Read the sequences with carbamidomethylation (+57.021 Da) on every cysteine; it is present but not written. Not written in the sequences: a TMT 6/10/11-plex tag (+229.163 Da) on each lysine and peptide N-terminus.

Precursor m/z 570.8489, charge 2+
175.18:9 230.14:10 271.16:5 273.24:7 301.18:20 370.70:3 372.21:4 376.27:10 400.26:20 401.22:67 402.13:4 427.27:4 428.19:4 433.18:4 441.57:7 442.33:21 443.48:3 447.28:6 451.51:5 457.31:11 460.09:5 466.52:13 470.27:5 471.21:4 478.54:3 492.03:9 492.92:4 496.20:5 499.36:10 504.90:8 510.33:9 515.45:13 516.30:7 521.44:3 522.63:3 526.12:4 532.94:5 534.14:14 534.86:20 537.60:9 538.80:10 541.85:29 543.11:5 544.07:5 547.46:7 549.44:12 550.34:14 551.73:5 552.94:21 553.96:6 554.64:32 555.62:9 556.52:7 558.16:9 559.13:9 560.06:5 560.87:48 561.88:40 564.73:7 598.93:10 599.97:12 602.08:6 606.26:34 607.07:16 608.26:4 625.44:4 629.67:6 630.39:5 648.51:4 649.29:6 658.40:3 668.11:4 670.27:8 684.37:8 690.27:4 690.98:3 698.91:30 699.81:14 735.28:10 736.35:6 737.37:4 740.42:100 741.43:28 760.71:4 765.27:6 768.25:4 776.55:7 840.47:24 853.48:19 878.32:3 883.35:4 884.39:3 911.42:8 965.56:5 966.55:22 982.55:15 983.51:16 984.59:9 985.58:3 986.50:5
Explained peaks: 740.42 [b6], 401.22 [y3], 741.43 [y7], 840.47 [y8], 966.55 [b8], 400.26 [b2], 301.18 [b1], 853.48 [b7], 457.31 [b3], 175.18 [y1], 684.37 [y6], 273.24 [a1], 271.16 [y2-NH3], 372.21 [a2], 625.44 [b5], 402.13 [y3 13C]
Shortlist:
  AVGPADIIR (0.99)
Modified residues: only the fixed ones
Elemental formula: C48[13C]4H90N13[15N]O14
Theoretical neutral mass: 1139.6865 Da
Cleavages seen: 7 of 8
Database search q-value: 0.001
Order not shown by the fragments: P4-A5

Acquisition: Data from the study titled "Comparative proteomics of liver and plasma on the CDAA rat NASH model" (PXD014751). Origin (species): Rattus norvegicus. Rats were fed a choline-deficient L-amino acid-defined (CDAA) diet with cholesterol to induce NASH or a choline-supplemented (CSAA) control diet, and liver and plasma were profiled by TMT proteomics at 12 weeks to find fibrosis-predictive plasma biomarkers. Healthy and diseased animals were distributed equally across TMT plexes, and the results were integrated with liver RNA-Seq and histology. The sample: strain: Han Wistar (RjHan:WI); time: 12 weeks on diet; diet: CDAA and CSAA animals mixed in one TMT plex. The proteins underwent trypsin digestion. Tandem mass spectra were obtained on Orbitrap Fusion Lumos by means of CID fragmentation. The fragment scans are low resolution (about ±0.5 m/z).